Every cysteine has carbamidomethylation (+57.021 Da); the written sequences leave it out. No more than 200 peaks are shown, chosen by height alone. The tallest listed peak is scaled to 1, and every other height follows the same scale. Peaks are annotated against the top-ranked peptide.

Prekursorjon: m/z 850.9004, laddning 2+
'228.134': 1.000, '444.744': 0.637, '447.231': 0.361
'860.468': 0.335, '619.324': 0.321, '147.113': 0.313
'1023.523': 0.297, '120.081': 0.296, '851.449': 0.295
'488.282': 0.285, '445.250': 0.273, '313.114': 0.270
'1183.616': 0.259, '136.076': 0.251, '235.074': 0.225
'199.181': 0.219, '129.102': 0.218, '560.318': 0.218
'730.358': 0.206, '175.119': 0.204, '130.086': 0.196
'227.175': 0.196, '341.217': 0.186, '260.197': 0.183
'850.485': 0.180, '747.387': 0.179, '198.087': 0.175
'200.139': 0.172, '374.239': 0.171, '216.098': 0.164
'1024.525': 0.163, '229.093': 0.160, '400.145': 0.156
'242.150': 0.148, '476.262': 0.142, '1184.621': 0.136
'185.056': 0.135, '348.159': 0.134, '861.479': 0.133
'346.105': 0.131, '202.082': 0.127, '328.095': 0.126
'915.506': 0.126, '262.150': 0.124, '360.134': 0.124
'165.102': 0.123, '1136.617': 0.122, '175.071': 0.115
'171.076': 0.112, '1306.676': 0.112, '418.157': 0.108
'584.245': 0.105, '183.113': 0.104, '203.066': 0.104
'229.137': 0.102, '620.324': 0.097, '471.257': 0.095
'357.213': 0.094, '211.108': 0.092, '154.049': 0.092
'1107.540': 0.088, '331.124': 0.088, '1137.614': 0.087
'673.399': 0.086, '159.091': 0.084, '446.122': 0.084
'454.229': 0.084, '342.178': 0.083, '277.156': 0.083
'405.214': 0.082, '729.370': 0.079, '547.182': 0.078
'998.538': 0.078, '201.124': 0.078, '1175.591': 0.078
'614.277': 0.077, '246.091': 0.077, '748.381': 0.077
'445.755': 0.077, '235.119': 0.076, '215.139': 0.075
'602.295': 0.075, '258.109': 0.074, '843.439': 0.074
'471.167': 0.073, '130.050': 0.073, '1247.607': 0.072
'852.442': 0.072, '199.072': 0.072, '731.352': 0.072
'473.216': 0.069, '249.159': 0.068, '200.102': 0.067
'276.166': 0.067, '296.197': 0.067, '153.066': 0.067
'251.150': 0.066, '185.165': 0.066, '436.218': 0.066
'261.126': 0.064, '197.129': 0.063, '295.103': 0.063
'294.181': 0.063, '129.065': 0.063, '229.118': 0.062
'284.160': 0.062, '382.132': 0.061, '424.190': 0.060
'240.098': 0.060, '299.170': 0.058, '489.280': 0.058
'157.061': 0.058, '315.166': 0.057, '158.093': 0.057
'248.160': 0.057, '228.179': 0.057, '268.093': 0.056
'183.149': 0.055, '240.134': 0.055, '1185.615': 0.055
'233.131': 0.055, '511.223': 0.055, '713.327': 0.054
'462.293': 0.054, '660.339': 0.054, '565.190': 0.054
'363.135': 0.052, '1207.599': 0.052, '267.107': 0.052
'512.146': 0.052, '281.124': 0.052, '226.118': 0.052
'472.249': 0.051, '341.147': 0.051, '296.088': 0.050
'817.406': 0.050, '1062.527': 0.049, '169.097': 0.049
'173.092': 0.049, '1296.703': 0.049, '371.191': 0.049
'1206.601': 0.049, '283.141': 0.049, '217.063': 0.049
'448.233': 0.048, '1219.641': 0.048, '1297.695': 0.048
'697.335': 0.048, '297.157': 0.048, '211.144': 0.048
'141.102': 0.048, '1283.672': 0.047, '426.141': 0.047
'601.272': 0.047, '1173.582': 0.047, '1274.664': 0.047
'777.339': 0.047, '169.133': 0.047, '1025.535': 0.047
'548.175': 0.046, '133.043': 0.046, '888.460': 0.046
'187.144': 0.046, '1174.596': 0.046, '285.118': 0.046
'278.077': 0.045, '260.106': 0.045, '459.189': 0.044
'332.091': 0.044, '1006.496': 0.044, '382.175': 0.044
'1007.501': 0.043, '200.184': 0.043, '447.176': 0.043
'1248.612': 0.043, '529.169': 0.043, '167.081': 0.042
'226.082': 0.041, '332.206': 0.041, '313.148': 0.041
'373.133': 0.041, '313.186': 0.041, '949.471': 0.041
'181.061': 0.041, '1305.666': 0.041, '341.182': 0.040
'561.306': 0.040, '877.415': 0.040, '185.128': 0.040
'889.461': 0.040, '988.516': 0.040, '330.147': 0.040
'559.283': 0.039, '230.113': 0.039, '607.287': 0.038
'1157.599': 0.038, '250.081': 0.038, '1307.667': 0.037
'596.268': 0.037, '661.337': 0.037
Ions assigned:
147.113	y1 +K
260.197	y2 +L
374.239	y3 +N
488.282	y4 +N
619.324	y5 +M
747.387	y6 +Q
860.468	y7 +L
1023.523	y8 +Y
1136.617	y9 +L
203.066	b2 +DS
331.124	b3 +Q
418.157	b4 +S
565.190	b5 +M[Oxidation]
129.102	y1-H2O
130.086	y1-NH3
357.213	y3-NH3
471.257	y4-NH3
602.295	y5-NH3
730.358	y6-NH3
843.439	y7-NH3
1006.496	y8-NH3
1306.676	y11-CH4SO
185.056	b2-H2O
313.114	b3-H2O
400.145	b4-H2O
547.182	b5-H2O
614.277	b6-CH4SO
777.339	b7-CH4SO
175.071	a2
330.147	internal SM[Oxidation]L-H2O
342.178	internal NNL
348.159	internal SM[Oxidation]L
360.134	internal MNN
363.135	internal QSM[Oxidation]
405.214	internal YLQ
424.190	internal M[Oxidation]LY
473.216	internal MNNL
511.223	internal SM[Oxidation]LY
136.076	imm(Y)
620.324	y5 M+1
1007.501	y8-NH3 M+1
1024.525	y8 M+1
1025.535	y8 M+2
1137.614	y9 M+1
Interpretation: DSQSM[Oxidation]LYLQMNNLK (prob. 99%)
Monoisotopic mass: 1699.7909 Da | Neutral mass: 1699.786 Da | Specificity: one end was not made by the enzyme | Residues the ladder does not order: D1-S2

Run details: The peptides result from digestion with trypsin. Mass spectrometer: Q Exactive. Fragmentation method: HCD.